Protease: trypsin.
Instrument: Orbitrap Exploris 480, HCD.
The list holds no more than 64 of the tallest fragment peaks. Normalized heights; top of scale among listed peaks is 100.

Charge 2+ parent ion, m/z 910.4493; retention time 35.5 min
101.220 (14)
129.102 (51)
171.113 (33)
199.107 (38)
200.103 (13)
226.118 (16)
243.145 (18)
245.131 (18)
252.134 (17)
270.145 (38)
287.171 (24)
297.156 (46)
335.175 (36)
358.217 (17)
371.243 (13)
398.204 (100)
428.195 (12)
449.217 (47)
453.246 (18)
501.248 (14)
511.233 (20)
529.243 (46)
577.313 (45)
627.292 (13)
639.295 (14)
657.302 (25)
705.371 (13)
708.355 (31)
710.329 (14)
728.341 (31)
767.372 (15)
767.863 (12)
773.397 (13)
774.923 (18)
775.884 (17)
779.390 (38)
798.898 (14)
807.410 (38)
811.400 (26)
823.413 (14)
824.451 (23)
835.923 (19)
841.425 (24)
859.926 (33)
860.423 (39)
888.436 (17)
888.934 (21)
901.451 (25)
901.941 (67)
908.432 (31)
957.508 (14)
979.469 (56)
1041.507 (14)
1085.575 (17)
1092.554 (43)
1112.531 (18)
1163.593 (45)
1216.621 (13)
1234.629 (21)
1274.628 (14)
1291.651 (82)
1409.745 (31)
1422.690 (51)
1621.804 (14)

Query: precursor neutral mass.
That works out to 1818.884 Da: (m/z − 1.00728) × 2.

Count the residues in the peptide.
Its length is 18 residues.

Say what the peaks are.
335.175 (y3 +KGM), 449.217 (y4 +N), 577.313 (y5 +K), 708.355 (y6 +M), 779.390 (y7 +A), 908.432 (y8 +E), 979.469 (y9 +A), 1092.554 (y10 +L), 1163.593 (y11 +A), 1234.629 (y12 +A), 1291.651 (y13 +G), 1422.690 (y14 +M), 775.884 (y15^2+ +Q), 811.400 (y16^2+ +A), 859.926 (y17^2+ +P), 199.107 (b2 +TP), 270.145 (b3 +A), 398.204 (b4 +Q), 529.243 (b5 +M), 657.302 (b7 +GA), 728.341 (b8 +A), 841.425 (b9 +L), 1041.507 (b11 +AE), 1112.531 (b12 +A), 807.410 (b16^2+), 835.923 (b17^2+ +G), 1216.621 (y12-H2O), 1274.628 (y13-NH3), 767.372 (y15-NH3^2+), 252.134 (b3-H2O), 511.233 (b5-H2O), 639.295 (b7-H2O), 710.329 (b8-H2O), 823.413 (b9-H2O), 798.898 (b16-NH3^2+), 171.113 (a2), 501.248 (a5), 901.941 (precursor-NH3^2+), 200.103 (internal AQ), 243.145 (internal KN), 297.156 (internal PAQ), 371.243 (internal KNK), 428.195 (internal PAQM), 860.423 (y17^2+ isotope)

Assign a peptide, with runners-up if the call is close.
1. TPAQMGAALAEAMKNKGM 0.99

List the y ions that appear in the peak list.
y3, y4, y5, y6, y7, y8, y9, y10, y11, y12, y13, y14, y15, y16 and y17.

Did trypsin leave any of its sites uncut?
2 missed: after K14 and K16.

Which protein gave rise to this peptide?
Succinate--CoA ligase [ADP-forming] subunit alpha (sucD, B2UMH4), residues 278 to 295.

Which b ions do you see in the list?
b2, b3, b4, b5, b7, b8, b9, b11, b12, b16 and b17.